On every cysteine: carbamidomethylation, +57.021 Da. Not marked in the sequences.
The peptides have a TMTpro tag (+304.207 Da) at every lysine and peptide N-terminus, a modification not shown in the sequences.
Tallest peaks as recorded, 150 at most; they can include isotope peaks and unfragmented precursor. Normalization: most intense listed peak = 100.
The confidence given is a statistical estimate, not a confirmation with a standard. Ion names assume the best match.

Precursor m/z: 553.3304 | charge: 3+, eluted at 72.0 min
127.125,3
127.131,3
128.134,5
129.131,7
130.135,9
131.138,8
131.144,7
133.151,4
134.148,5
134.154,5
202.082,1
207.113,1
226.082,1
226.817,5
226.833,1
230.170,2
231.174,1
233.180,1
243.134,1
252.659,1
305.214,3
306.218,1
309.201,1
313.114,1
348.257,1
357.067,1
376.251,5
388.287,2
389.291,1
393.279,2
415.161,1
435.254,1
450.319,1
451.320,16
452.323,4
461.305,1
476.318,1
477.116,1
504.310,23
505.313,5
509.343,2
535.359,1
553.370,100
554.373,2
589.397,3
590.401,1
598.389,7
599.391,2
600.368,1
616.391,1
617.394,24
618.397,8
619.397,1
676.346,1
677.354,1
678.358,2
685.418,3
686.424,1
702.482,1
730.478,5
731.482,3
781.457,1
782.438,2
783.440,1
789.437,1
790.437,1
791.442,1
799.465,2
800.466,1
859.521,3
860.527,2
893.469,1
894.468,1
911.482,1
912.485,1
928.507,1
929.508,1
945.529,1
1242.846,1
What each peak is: y1 451.320, y2 598.389, y3 685.418, y4 799.465, y5 928.507, b1 376.251, b2 504.310, b3 617.394, b4 730.478, b5 859.521, y4-H2O 781.457, y4-NH3 782.438, y5-NH3 911.482, b3-NH3 600.368, a1 348.257, a2 476.318, a3 589.397, a4 702.482, NS internal 202.082, LE internal 243.134, tag ion 305.214, reporter ion 127.125, reporter ion 127.131, reporter ion 128.134, reporter ion 129.131, reporter ion 130.135, reporter ion 131.138, reporter ion 131.144, reporter ion 133.151, reporter ion 134.148, reporter ion 134.154, tag ion+i 306.218, y1+i 452.323, b2+i 505.313, a3+i 590.401, y2+i 599.391, b3+i 618.397, b3+2i 619.397, y3+i 686.424, b4+i 731.482, y4-NH3+i 783.440, y4+i 800.466, b5+i 860.527, y5-NH3+i 912.485, y5+i 929.508
Peptide call: AQLLENSFK
ID confidence: near certain, 99%
Close rivals: none found
PTMs: only the fixed ones; Formula: C63[13C]14H126N14[15N]4O21; Mass error: -0.1 ppm; Intensity explained: 59%; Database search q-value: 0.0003; Source protein: Survival protein SurA (surA, Q6MRQ7); Protein positions: 279-287; Taxon: Bdellovibrio bacteriovorus; Stretches of unproven order: none

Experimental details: Organism of origin: Bdellovibrio bacteriovorus HD100. Conditions of this sample: strain: HD100 and K-12 MG1655; material: cell pellet; genotype: wild type; medium: Ca/HEPES buffer. Proteolytic enzyme: trypsin. Instrument for these spectra: Orbitrap Fusion Lumos.